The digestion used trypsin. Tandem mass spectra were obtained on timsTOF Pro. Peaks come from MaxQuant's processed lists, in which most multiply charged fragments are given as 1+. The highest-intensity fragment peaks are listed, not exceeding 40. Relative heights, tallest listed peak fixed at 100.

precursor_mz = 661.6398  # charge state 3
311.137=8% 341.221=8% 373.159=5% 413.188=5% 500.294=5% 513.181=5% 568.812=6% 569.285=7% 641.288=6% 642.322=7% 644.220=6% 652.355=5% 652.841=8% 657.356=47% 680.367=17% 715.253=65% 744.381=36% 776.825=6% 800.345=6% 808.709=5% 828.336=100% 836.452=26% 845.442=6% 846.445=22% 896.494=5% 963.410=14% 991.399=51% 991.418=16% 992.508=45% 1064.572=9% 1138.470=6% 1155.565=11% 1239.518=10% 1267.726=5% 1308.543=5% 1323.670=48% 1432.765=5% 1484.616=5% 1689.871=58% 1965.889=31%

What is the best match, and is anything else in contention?
HDEMMAIYFTSGTTGPPK
Certainty: 99%

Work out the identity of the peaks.
341.221: y3
657.356: y7
744.381: y8
845.442: y9
992.508: y10
1155.565: y11
513.181: b4
644.220: b5
715.253: b6
828.336: b7
991.399: b8
1138.470: b9
1239.518: b10
1484.616: b13
569.285: y11-H2O^2+
1308.543: b11-H2O
800.345: a7
963.410: a8
311.137: int YF

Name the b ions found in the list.
b4, b5, b6, b7, b8, b9, b10 and b13.

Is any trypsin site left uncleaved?
None present.